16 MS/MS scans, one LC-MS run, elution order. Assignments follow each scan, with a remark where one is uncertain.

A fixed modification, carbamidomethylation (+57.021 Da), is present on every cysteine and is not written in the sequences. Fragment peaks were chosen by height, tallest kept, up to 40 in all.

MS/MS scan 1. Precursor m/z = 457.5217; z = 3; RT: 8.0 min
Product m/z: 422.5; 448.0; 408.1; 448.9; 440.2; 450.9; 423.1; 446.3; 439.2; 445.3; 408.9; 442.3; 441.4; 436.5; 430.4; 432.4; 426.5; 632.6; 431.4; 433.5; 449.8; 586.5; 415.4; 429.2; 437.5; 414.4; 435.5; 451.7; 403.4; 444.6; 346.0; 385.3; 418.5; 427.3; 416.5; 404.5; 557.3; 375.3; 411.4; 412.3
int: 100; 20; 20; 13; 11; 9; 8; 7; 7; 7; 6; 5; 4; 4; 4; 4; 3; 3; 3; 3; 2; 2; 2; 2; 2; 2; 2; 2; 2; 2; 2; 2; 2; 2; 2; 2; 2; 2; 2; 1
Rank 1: unidentified
Measured neutral mass: 1369.543 Da

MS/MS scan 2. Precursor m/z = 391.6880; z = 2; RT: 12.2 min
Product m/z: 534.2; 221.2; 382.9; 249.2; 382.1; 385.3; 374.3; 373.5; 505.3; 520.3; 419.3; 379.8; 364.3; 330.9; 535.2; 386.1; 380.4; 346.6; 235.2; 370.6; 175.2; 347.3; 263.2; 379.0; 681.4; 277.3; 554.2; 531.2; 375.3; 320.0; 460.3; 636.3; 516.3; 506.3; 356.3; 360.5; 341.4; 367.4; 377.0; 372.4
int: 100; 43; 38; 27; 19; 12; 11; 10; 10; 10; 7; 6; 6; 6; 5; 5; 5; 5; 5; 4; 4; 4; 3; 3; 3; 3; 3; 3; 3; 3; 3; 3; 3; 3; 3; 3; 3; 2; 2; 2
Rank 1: TFDTGNK
ID confidence: moderate, 65%
Close rivals: another sequence or form (very weak, 35%)
Measured neutral mass: 781.361 Da
Explained peaks: y5 (534.2); a2 (221.2); prec-H2O(2+) (382.9); b2 (249.2); b5-NH3 (505.3); y4 (419.3); b3 (364.3); y5 iso1 (535.2); y6 (681.4); b6 (636.3); y5-H2O (516.3); b5-NH3 iso1 (506.3)

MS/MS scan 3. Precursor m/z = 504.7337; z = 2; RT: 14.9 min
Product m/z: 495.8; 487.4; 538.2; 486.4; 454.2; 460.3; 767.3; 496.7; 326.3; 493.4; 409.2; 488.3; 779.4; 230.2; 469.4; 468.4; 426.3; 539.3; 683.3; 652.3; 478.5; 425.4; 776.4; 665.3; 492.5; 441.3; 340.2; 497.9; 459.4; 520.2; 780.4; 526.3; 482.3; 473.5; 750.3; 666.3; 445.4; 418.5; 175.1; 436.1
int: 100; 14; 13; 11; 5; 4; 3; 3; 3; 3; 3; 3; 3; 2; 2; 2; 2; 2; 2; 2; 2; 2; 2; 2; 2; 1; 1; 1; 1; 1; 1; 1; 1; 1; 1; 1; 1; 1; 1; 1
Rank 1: no peptide assigned
Measured neutral mass: 1007.453 Da

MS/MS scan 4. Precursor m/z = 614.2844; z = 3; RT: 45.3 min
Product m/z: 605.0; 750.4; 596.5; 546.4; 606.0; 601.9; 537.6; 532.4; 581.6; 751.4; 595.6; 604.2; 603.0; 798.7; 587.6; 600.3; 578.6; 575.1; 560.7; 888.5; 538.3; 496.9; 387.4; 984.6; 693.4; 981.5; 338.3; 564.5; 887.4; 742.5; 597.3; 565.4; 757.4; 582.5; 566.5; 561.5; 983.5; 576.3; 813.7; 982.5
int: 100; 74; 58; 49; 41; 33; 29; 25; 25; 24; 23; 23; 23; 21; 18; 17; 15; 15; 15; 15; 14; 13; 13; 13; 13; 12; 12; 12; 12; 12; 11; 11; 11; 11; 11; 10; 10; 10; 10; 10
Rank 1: TKGNYAGGENVGGSWTDK
ID confidence: weak, 50%
Close rivals: another sequence or form (weak, 50%)
Measured neutral mass: 1839.831 Da
Explained peaks: y7 (750.4); b11(2+) (546.4); y7 iso1 (751.4); y12(2+) (604.2); b12(2+) or y11(2+) (575.1); b10(2+) (496.9); y6 (693.4)

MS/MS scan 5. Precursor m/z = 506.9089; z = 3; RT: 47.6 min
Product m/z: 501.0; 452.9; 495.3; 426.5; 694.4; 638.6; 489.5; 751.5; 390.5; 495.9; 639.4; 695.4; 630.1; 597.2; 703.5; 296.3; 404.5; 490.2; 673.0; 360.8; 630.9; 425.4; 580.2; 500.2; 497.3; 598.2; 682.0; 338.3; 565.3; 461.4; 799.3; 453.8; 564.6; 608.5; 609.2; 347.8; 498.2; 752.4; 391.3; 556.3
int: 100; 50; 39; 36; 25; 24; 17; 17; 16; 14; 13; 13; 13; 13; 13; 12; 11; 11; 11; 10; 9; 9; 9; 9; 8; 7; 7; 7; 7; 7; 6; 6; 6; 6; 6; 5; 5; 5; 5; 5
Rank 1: unknown
Measured neutral mass: 1517.705 Da

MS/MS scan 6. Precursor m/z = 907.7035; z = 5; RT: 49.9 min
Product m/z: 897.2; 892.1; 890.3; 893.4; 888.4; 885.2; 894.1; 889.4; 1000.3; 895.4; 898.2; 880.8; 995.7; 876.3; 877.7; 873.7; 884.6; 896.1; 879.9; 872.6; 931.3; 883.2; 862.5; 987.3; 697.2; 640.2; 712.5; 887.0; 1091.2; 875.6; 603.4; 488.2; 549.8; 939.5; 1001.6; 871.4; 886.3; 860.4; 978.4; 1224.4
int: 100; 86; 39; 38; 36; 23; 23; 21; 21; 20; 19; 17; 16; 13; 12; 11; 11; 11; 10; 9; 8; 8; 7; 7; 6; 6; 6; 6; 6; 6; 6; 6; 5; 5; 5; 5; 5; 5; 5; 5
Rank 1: not identified
Measured neutral mass: 4533.481 Da

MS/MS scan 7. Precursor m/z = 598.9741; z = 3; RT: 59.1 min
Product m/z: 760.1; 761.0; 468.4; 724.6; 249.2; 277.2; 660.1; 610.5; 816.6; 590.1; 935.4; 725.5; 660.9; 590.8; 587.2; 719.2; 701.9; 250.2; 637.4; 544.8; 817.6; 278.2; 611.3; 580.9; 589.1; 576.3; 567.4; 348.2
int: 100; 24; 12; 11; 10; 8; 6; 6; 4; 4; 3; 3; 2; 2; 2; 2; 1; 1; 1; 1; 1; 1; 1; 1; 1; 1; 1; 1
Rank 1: unassigned
Measured neutral mass: 1793.900 Da

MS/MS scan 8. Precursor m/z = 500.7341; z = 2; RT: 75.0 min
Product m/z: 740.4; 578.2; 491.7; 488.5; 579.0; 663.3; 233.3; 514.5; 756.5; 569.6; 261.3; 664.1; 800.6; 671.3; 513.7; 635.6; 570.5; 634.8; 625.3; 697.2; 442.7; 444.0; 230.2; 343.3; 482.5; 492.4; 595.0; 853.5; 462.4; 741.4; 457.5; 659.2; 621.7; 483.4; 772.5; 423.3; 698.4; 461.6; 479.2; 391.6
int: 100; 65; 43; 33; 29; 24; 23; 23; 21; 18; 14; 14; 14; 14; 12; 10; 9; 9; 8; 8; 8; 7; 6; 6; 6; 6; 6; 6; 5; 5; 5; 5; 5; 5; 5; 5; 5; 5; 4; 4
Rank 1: FLDSDFEK
ID confidence: weak, 60%
Close rivals: another sequence or form (weak, 40%)
Measured neutral mass: 999.454 Da
Explained peaks: y6 (740.4); b5 (578.2); prec-H2O(2+) (491.7); b5 iso1 (579.0); a2 (233.3); b2 (261.3); y5 (625.3); y7 (853.5); y6 iso1 (741.4); y3 (423.3)

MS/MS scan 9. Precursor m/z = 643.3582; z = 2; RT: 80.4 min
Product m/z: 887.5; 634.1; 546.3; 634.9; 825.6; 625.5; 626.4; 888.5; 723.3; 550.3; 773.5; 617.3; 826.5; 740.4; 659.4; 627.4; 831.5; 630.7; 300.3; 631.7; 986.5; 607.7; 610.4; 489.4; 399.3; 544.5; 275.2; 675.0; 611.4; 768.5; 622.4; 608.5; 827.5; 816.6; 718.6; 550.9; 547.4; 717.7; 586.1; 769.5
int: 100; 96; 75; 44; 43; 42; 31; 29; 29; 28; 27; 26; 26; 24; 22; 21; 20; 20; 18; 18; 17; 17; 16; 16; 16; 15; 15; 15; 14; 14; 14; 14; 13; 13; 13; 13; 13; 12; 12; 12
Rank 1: no reliable match
Measured neutral mass: 1284.702 Da

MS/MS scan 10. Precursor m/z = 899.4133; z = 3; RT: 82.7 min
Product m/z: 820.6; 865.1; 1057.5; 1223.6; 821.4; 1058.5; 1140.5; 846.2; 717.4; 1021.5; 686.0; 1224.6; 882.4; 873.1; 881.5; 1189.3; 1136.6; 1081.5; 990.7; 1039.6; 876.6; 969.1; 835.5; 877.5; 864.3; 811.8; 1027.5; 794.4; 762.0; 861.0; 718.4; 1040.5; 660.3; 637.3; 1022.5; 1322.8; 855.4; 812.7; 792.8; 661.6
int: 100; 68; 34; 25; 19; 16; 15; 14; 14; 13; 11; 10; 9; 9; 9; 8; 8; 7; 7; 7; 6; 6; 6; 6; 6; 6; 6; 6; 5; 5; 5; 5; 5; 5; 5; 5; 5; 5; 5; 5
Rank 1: ALSEAETQNLPGDPANEEIGPM[Oxidation]GPSR
ID confidence: weak, 60%
Close rivals: another sequence or form (weak, 40%)
Measured neutral mass: 2695.218 Da
Explained peaks: y16(2+) (820.6); b10 (1057.5); b10 iso1 (1058.5); y7 (717.4); y13(2+) (686.0); b11-H2O (1136.6); b19(2+) (990.7); y7 iso1 (718.4); y6 (660.3); y12(2+) (637.3)

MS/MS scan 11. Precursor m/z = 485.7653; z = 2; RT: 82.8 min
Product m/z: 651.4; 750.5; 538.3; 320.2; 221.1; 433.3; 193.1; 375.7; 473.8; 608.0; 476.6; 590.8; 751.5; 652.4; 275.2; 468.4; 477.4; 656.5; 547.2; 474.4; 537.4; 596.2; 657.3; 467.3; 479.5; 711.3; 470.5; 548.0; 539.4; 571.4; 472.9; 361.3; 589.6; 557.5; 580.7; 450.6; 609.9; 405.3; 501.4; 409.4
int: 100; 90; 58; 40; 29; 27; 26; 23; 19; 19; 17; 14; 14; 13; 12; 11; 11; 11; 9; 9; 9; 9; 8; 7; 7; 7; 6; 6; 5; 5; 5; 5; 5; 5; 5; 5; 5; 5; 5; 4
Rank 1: unidentified
Measured neutral mass: 969.516 Da

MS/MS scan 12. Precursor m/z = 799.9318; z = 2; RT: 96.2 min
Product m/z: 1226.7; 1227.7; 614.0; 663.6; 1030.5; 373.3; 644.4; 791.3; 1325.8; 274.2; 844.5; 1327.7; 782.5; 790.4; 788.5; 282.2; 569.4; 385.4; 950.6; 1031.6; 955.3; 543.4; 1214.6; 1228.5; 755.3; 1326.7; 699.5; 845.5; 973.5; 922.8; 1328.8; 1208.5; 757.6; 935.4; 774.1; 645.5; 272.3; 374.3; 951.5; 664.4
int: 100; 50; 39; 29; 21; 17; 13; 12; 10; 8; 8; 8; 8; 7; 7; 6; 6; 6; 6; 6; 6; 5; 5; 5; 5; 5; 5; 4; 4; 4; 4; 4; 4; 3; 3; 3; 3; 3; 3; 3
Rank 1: [Gln->pyro-Glu]-QCTPVAKVTGVTQVK
ID confidence: moderate, 70%
Close rivals: another sequence or form (very weak, 30%)
Measured neutral mass: 1597.849 Da
Explained peaks: y12 (1226.7); y12 iso1 (1227.7); y12(2+) (614.0); y10 (1030.5); b3 (373.3); y13 (1327.7); y10 iso1 (1031.6); y13 iso1 (1328.8); b12-NH3 (1208.5)

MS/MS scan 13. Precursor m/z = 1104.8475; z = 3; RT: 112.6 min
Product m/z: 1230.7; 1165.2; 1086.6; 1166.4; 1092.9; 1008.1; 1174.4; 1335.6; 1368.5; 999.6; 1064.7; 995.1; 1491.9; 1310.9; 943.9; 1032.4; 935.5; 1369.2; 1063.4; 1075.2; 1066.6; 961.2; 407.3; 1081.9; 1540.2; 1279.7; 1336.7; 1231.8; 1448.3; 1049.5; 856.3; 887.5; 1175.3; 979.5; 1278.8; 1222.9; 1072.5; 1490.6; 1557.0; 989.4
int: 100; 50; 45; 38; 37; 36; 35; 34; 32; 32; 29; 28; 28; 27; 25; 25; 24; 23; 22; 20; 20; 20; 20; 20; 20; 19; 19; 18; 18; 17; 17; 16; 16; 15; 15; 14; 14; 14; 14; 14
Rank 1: unknown
Measured neutral mass: 3311.521 Da

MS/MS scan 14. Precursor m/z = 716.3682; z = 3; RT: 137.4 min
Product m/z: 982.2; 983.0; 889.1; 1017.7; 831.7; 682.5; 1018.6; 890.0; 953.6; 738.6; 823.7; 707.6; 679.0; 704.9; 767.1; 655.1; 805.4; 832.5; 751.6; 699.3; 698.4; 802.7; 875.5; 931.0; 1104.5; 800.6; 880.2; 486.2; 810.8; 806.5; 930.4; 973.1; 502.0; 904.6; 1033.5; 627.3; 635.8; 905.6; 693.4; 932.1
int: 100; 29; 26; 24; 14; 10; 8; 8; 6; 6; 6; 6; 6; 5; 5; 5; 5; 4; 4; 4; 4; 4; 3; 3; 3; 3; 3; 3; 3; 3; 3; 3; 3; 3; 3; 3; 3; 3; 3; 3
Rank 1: IAGEDGEINLEEFKDALGVK
ID confidence: strong, 90%
Calculated monoisotopic mass: 2146.0794 Da
Measured neutral mass: 2146.083 Da
Residues the ladder does not order: G6-E7, I8-K20
Explained peaks: y18(2+) (982.2); y16(2+) (889.1); y19(2+) (1017.7); y15(2+) (831.7); y17(2+) (953.6); y13(2+) (738.6); b5 (486.2)

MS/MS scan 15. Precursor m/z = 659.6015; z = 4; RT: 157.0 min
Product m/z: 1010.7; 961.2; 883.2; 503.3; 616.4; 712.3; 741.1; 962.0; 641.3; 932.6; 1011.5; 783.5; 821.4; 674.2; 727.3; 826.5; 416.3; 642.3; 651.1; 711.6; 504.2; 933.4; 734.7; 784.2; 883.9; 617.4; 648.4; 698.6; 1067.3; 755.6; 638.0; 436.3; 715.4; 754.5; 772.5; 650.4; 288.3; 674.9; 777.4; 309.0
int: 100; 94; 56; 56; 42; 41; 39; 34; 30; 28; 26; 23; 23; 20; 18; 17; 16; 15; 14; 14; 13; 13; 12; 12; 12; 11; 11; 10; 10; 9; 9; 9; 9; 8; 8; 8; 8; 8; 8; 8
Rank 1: YAETSAALNHHVDELLVGVLSQIR
ID confidence: strong, 90%
Calculated monoisotopic mass: 2634.3766 Da
Measured neutral mass: 2634.377 Da
Residues the ladder does not order: Y1-L15
Explained peaks: b19(2+) (1010.7); b18(2+) (961.2); b16(2+) (883.2); y4 (503.3); y5 (616.4); b21(3+) (741.1); b18(3+) (641.3); b17(2+) (932.6); b23(3+) (821.4); b19(3+) (674.2); b15(2+) (826.5); y3 (416.3); y4 iso1 (504.2); y5 iso1 (617.4); b20(2+) (1067.3); y8(2+) (436.3); y6 (715.4); y7-H2O (754.5); y7 (772.5); y2 (288.3); y5(2+) (309.0)

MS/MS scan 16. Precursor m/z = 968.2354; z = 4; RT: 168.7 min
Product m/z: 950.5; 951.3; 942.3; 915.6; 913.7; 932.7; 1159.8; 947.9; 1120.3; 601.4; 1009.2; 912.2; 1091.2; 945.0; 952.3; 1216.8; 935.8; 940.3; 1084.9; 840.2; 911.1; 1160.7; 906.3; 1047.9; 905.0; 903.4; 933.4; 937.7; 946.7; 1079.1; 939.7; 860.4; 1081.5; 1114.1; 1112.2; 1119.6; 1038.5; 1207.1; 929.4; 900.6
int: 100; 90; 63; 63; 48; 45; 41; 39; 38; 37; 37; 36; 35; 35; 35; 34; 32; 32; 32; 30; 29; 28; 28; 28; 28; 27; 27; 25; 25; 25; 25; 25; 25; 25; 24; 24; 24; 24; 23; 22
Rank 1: unidentified
Measured neutral mass: 3868.912 Da

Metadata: Taxon: Magallana gigas. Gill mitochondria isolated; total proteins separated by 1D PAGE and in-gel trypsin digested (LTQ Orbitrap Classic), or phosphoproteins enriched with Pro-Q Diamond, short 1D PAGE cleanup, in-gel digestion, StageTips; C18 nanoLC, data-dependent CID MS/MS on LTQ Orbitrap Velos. Recorded for this sample: material: gill mitochondria; extract: phosphoprotein-enriched mitochondrial proteins. Digestion: trypsin. Note that fragmentation was by CID. Fragment masses are of low resolution, good to about 0.5 m/z.